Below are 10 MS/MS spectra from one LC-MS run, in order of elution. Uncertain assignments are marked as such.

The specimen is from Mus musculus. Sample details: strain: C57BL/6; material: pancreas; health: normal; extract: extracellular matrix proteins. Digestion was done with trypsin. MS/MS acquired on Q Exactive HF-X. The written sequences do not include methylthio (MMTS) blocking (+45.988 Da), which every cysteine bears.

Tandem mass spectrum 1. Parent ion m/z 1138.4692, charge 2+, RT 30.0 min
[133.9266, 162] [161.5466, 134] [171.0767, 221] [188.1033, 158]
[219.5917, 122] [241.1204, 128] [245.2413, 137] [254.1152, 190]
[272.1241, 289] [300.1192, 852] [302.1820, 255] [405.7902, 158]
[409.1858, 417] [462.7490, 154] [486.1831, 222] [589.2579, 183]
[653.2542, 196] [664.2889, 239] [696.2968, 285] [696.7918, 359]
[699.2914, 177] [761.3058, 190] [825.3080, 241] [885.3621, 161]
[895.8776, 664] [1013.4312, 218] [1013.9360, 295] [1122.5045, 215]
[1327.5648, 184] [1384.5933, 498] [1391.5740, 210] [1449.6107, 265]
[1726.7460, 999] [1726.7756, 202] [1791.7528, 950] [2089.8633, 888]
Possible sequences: {"GEP(ox)GEP(ox)GTAGP(ox)P(ox)GPSVGDEDSM(ox)R": "20%", "GEP(ox)GEP(ox)GTAGPP(ox)GP(ox)SVGDEDSM(ox)R": "20%"}
The site of the modification is ambiguous.
Peak assignments (first sequence): 409.1858 = y3, 653.2542 = y5, 825.3080 = y7, 1391.5740 = y13, 696.2968 = y13^2, 895.8776 = y18^2, 2089.8633 = y21, 300.1192 = b3, 486.1831 = b5, 885.3621 = b10, 589.2579 = y5-CH4SO, 761.3058 = y7-CH4SO, 664.2889 = y13-CH4SO^2, 1384.5933 = y14-CH4SO, 1726.7460 = y18-CH4SO, 272.1241 = a3

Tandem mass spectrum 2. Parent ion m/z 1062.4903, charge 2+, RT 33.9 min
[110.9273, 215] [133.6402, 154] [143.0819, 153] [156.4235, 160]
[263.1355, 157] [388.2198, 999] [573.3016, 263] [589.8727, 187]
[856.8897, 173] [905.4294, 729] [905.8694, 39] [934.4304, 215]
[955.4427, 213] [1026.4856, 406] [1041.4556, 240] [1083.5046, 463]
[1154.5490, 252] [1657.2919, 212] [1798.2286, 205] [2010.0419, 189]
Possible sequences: {"GEAGPP(ox)GP(ox)AGFAGPP(ox)GADGQP(ox)GAK": "30%", "GEAGP(ox)P(ox)GPAGFAGPP(ox)GADGQP(ox)GAK": "5%"}
The site of the modification is ambiguous.
Peak assignments (first sequence): 388.2198 = y4, 573.3016 = y6, 1026.4856 = y11, 1083.5046 = y12, 1154.5490 = y13, 856.8897 = y19^2, 905.4294 = y20^2, 1041.4556 = b12

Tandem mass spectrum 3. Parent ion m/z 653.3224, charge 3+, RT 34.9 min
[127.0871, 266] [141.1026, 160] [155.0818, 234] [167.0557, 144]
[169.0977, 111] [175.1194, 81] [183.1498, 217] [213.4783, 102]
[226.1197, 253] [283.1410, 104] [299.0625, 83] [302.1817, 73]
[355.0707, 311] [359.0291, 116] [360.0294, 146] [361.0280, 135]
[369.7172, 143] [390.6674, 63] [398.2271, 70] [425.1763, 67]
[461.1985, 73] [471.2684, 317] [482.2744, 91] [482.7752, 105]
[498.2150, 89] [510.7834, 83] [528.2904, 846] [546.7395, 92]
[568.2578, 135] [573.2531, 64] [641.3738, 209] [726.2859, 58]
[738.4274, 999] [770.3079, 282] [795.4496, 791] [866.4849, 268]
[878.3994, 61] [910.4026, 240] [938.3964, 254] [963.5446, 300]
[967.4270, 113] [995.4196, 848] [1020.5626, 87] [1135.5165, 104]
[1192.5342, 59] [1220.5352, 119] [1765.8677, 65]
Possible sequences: {"N(-nh3)GDRGETGPAGPAGPIGPAGAR": "35%"}
Peak assignments: 175.1194 = y1, 471.2684 = y5, 528.2904 = y6, 641.3738 = y7, 738.4274 = y8, 369.7172 = y8^2, 795.4496 = y9, 398.2271 = y9^2, 866.4849 = y10, 963.5446 = y11, 482.2744 = y11^2, 1020.5626 = y12, 510.7834 = y12^2, 770.3079 = b8, 938.3964 = b10, 995.4196 = b11, 498.2150 = b11^2, 546.7395 = b12^2, 1220.5352 = b14, 425.1763 = b9-H2O^2, 573.2531 = b13-H2O^2, 910.4026 = a10, 967.4270 = a11, 1192.5342 = a14, 127.0871 = internal-GP-CO, 141.1026 = internal-PA-CO, 155.0818 = internal-GP, 169.0977 = internal-PA, 226.1197 = internal-GPA, 283.1410 = internal-GPAG, 482.7752 = y11^2 iso1

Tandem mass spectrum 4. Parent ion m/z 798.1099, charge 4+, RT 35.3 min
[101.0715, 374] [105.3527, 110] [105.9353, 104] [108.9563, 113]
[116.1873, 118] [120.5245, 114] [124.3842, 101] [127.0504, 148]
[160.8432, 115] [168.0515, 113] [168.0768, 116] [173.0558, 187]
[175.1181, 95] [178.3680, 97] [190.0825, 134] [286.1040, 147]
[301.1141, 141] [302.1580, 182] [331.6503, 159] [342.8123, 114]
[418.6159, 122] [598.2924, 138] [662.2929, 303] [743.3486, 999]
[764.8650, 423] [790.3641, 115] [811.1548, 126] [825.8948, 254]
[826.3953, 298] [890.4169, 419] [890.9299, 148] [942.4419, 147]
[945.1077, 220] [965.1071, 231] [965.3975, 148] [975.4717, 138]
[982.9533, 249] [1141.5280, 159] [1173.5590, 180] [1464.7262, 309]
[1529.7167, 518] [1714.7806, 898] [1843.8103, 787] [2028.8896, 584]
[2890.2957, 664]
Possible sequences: {"GDQGPMGHQGPVGQEGEP(ox)GRP(ox)GSP(ox)GLP(ox)GM(ox)P(ox)GR": "35%"}
Peak assignments: 175.1181 = y1, 662.2929 = y6, 331.6503 = y6^2, 764.8650 = y15^2, 1714.7806 = y17, 1843.8103 = y18, 2028.8896 = y20, 1141.5280 = y23^2, 173.0558 = b2, 301.1141 = b3, 965.3975 = b10, 598.2924 = y6-CH4SO, 1464.7262 = y15-CH4SO, 101.0715 = Imm-Q

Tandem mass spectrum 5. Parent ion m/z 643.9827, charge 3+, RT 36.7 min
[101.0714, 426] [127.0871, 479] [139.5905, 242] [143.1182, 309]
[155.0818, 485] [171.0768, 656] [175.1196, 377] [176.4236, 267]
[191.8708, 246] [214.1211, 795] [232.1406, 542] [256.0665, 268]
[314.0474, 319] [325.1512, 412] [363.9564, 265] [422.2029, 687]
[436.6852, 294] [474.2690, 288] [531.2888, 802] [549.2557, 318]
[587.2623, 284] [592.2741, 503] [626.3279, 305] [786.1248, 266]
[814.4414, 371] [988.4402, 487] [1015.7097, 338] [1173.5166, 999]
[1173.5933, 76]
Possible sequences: {"GPP(ox)GPP(ox)GPP(ox)GEQGLP(ox)GIEGR": "60%"}
Peak assignments: 175.1196 = y1, 232.1406 = y2, 474.2690 = y4, 531.2888 = y5, 814.4414 = y8, 155.0818 = b2, 325.1512 = b4, 422.2029 = b5, 592.2741 = b7, 988.4402 = b11, 1173.5166 = b13, 626.3279 = y6-H2O, 127.0871 = a2, 171.0768 = internal-P(ox)G, 101.0714 = Imm-Q

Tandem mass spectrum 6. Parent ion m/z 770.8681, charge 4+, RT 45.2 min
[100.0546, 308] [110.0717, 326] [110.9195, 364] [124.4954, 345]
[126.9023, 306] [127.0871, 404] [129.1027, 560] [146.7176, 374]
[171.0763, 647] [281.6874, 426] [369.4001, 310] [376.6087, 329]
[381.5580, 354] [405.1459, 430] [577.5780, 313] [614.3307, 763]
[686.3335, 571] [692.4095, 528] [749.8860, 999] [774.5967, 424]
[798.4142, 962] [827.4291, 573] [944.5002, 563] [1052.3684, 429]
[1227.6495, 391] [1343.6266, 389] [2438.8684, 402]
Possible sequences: {"GFP(ox)GPP(ox)GPDGLP(ox)GSM(ox)GPP(ox)GTPSVDHGFLVTR": "20%", "GFP(ox)GP(ox)P(ox)GPDGLP(ox)GSMGPP(ox)GTPSVDHGFLVTR": "10%"}
The site of the modification is ambiguous.
Peak assignments (first sequence): 692.4095 = y6, 944.5002 = y8, 1227.6495 = y11, 614.3307 = y11^2, 749.8860 = y14^2, 798.4142 = y15^2, 686.3335 = y20^3, 405.1459 = internal-P(ox)GSM(ox), 110.0717 = Imm-H

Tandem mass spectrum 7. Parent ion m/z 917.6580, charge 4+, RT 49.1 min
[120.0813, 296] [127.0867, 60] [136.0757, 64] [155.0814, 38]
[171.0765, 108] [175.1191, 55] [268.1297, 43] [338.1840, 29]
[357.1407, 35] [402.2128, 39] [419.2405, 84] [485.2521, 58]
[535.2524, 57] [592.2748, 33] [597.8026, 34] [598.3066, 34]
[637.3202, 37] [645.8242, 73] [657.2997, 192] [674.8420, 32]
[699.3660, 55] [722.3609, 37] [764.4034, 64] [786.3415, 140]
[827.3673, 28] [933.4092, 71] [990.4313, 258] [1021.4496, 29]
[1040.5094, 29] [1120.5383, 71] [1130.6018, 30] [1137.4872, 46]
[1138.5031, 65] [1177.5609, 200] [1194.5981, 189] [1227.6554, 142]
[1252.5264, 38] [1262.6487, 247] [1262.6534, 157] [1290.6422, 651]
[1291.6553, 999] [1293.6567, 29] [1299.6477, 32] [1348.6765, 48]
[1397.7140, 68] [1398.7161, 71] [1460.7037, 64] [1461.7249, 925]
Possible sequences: none found

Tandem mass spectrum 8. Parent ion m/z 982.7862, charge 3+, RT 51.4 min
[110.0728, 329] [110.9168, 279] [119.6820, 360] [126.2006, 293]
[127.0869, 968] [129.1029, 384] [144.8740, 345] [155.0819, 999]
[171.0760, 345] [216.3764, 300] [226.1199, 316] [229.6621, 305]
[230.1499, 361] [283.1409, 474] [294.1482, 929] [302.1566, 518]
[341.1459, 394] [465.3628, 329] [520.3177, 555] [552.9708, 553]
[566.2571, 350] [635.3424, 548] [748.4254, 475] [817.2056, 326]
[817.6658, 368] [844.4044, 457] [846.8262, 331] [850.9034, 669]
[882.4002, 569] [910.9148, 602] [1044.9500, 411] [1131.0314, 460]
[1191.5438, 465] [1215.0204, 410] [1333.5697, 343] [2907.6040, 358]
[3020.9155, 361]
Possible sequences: {"GPEGPQGPP(ox)GHVGP(ox)P(ox)GPDECEILDIIM(ox)K": "15%", "GPEGPQGPP(ox)GHVGPP(ox)GP(ox)DECEILDIIM(ox)K": "15%"}
The site of the modification is ambiguous.
Peak assignments (first sequence): 294.1482 = y2, 520.3177 = y4, 635.3424 = y5, 748.4254 = y6, 882.4002 = y15^2, 910.9148 = y16^2, 155.0819 = b2, 341.1459 = b4, 566.2571 = b6, 129.1029 = y1-H2O, 230.1499 = y2-CH4SO, 127.0869 = a2, 283.1409 = internal-GPQ, 110.0728 = Imm-H

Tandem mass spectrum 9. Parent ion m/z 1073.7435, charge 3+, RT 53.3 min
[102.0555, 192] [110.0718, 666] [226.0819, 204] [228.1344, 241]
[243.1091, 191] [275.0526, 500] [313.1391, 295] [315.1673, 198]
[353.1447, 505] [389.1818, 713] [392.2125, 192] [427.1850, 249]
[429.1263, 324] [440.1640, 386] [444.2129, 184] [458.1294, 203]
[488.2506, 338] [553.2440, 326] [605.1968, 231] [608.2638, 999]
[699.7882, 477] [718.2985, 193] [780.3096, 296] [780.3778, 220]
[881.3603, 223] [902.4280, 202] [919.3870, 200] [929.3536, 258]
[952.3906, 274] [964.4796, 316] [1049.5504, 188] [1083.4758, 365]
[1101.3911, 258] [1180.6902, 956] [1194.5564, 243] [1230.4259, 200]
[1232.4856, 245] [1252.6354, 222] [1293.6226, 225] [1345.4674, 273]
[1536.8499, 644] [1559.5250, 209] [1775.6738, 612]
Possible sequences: {"CNHGFILSHNNDCIDVDECATGN(deam)GNLCR": "90%"}
Peak assignments: 608.2638 = y5, 780.3096 = y7, 881.3603 = y8, 952.3906 = y9, 1101.3911 = y10, 1230.4259 = y11, 1345.4674 = y12, 458.1294 = b4, 605.1968 = b5, 699.7882 = b12^2, 1775.6738 = b15, 929.3536 = b16-NH3^2, 102.0555 = Imm-E, 110.0718 = Imm-H

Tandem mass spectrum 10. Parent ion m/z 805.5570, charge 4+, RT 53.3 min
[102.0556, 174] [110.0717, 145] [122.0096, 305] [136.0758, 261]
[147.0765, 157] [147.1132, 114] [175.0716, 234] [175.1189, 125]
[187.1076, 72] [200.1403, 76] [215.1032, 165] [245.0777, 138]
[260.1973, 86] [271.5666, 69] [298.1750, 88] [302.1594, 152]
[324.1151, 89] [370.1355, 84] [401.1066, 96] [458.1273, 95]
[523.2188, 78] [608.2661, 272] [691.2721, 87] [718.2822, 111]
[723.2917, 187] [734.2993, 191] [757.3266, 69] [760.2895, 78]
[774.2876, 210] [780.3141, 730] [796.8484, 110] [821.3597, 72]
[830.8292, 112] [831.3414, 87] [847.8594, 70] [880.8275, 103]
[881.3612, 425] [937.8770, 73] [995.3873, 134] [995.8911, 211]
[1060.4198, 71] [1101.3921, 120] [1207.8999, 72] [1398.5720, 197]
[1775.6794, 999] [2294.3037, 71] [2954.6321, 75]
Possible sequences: {"CNHGFILSHNNDCIDVDECATGN(deam)GNLCR": "98%"}
Peak assignments: 175.1189 = y1, 324.1151 = y2, 608.2661 = y5, 723.2917 = y6, 780.3141 = y7, 881.3612 = y8, 1101.3921 = y10, 401.1066 = b3, 458.1273 = b4, 718.2822 = b6, 1398.5720 = b12, 774.2876 = b13^2, 830.8292 = b14^2, 1775.6794 = b15, 937.8770 = b16^2, 995.3873 = b17^2, 691.2721 = b12-NH3^2, 122.0096 = a1, 187.1076 = internal-DV-CO, 215.1032 = internal-DV, 245.0777 = internal-DE, 102.0556 = Imm-E, 110.0717 = Imm-H, 995.8911 = b17^2 iso1